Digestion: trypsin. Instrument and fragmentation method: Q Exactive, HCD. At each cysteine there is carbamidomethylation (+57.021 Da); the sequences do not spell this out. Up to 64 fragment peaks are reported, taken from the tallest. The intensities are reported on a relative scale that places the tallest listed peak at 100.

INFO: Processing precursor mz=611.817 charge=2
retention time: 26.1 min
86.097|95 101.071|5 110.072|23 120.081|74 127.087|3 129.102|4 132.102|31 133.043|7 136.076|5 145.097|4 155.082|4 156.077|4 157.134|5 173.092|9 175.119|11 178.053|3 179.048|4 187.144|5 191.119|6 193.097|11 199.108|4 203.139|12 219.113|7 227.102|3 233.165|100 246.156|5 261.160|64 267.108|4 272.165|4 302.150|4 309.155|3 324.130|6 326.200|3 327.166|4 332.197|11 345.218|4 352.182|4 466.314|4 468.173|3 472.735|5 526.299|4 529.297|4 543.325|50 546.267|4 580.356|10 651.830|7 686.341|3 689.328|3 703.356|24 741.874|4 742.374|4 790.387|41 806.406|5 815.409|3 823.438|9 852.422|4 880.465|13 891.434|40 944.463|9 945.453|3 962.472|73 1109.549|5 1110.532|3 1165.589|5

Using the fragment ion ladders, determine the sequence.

The 2+ precursor at m/z 611.817 corresponds to a neutral mass of 1221.619 Da.

In the y series, reading runs from the C-terminus and begins at water plus a proton (19.018):
y1 175.119: +156.101 = R
y2 246.156: +71.037 = A
y(n) 543.325: +297.169 = residues left unassigned
y(n) 703.356: +160.031 = C(+57.02)
y(n) 790.387: +87.031 = S
y(n) 891.434: +101.047 = T
y(n) 962.472: +71.038 = A
y(n) 1109.549: +147.077 = F
Last y -> MH+ (whole peptide): 113.08 = L/I

b ions, from the N-terminus, starting at a proton (1.007):
b2 261.160: +260.153 = a gap (could be F + L/I, in either order)
b3 332.197: +71.037 = A

The steps fix LFATSC{297.169}AR, where a mass stands for residues that they leave open. Mass does not tell L from I, so L stands for either.

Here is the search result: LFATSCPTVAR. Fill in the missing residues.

297.169 = PTV (calculated 297.169)
Calculated mass 1221.618 Da; observed 1221.619 Da.

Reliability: 99%
Identified fragments: 86.097 [imm(L/I)]; 120.081 [imm(F)]; 133.043 [imm(C(cam))]; 145.097 [int AT-CO]; 155.082 [int AT-H2O]; 173.092 [int AT]; 175.119 [y1]; 191.119 [int FA-CO]; 199.108 [int PT]; 219.113 [int FA]; 233.165 [a2]; 246.156 [y2]; 261.160 [b2]; 272.165 [y5^2]; 332.197 [b3]; 352.182 [y6^2]; 472.735 [y9-H2O^2]; 526.299 [y5-NH3]; 543.325 [y5]; 546.267 [y10-H2O^2]; 703.356 [y6]; 790.387 [y7]; 891.434 [y8]; 944.463 [y9-H2O]; 945.453 [y9-NH3]; 962.472 [y9]; 1109.549 [y10]